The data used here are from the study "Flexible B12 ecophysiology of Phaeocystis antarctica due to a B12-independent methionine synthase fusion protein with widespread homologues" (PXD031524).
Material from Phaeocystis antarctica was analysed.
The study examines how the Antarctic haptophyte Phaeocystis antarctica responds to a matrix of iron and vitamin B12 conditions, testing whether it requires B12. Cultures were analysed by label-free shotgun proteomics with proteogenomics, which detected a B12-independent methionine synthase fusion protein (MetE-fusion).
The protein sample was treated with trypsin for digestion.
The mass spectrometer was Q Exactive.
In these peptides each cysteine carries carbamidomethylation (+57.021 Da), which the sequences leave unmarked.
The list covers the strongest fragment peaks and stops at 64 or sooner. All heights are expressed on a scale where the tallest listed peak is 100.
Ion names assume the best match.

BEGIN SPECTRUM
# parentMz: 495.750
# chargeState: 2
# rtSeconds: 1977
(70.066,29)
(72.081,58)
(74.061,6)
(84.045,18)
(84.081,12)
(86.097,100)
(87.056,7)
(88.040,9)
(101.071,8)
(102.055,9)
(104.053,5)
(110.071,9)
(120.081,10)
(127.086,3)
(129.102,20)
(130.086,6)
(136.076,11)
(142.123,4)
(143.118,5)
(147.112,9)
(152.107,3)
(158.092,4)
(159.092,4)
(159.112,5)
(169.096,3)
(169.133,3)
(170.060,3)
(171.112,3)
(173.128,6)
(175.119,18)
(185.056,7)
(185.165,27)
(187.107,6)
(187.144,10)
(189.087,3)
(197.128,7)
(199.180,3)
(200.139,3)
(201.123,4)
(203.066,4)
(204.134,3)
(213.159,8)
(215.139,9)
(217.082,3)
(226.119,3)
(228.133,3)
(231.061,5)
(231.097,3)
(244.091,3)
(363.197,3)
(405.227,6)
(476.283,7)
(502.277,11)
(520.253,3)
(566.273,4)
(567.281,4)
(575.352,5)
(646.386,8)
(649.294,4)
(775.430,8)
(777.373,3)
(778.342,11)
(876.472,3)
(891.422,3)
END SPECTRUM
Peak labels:
- y1 +R, 175.119
- y3 +MV, 405.227
- y4 +D, 520.253
- y5 +E, 649.294
- y6 +E, 778.342
- y7 +L, 891.422
- b2 +VL, 213.159
- y1-NH3, 158.092
- a2, 185.165
- imm. V, 72.081
- imm. E-H2O, 84.045
- imm. L/I, 86.097
- imm. D, 88.040
- imm. E, 102.055
- imm. M, 104.053
Possible sequences:
#1 VLEEDMVR | high
Chemical formula: C41H71N11O15S | Calculated mass: 989.4852 Da | Intensity explained: 48% | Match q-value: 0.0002 | Neutral mass: 989.485 Da | Order not shown by the fragments: M6-V7